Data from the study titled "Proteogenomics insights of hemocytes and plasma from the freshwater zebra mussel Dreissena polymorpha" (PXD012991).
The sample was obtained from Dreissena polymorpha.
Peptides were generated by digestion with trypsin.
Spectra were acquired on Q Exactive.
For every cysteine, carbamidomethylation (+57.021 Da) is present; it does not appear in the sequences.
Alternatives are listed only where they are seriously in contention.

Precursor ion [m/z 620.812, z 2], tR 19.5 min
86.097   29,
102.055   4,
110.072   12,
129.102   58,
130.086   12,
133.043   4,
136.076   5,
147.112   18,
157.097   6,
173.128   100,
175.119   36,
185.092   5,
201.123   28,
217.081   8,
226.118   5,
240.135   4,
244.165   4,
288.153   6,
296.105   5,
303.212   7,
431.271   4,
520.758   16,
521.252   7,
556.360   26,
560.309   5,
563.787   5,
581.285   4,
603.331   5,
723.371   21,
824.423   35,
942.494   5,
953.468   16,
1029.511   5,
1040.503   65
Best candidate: SLSETYEQKR
Assignment confidence: 99%
Theoretical neutral mass: 1239.6095 Da; Explained intensity: 67%; Protein's organism: Dreissena polymorpha; Precursor neutral mass: 1239.609 Da; Order not fixed by the main ion series: S1-L2
Annotated peaks:
- a2+, 173.128
- y8+, 1040.503
- y1+, 175.119
- y6+, 824.423
- imm. L/I, 86.097
- b2+, 201.123
- y5+, 723.371
- y8++, 520.758
- y7+, 953.468
- internal SE, 217.081
- y2+, 303.212
- b3+, 288.153
- y4+, 560.309
- imm. Y, 136.076
- y3+, 431.271
- imm. E, 102.055